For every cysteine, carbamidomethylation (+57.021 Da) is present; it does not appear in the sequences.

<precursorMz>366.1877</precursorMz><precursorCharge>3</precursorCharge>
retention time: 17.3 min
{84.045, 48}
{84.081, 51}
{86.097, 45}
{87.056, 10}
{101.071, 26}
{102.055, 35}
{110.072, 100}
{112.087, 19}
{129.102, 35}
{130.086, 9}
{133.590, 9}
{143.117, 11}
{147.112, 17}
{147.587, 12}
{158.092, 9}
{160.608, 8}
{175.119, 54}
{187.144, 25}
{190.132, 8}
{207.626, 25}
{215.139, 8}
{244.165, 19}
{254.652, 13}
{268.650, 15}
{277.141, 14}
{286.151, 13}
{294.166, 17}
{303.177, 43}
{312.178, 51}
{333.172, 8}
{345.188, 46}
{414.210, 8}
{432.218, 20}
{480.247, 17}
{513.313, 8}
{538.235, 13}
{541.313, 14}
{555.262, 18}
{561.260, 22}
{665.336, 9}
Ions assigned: 175.119 -> y1 +R; 303.177 -> y2 +Q; 432.218 -> y3 +E; 561.260 -> y4 +E; 480.247 -> y7++ +RLE; 294.166 -> b2 +HR; 147.587 -> b2++; 268.650 -> b4++ +LE; 665.336 -> b5 +E; 333.172 -> b5++; 158.092 -> y1-NH3; 286.151 -> y2-NH3; 414.210 -> y3-H2O; 277.141 -> b2-NH3; 84.045 -> imm. E-H2O; 86.097 -> imm. L/I; 101.071 -> imm. Q; 102.055 -> imm. E; 110.072 -> imm. H; 112.087 -> imm. R-NH3
Rank 1: HRLEEEQR (secure, 99%)
Mods: none | Formula: C44H73N17O16 | Error: -0.8 ppm | Matched intensity: 57% | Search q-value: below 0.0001 | Neutral mass: 1095.541 Da

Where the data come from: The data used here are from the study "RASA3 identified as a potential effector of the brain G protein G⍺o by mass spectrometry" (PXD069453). The biological source of the sample is Mus musculus. Experimental condition: material: whole brain lysate immunoprecipitate; treatment: anti-Gαo IP, GTPγS; dose: 100 µM nucleotide; extract: gel plug in-gel tryptic digest. Digested with trypsin. Spectrometer: Q Exactive Plus.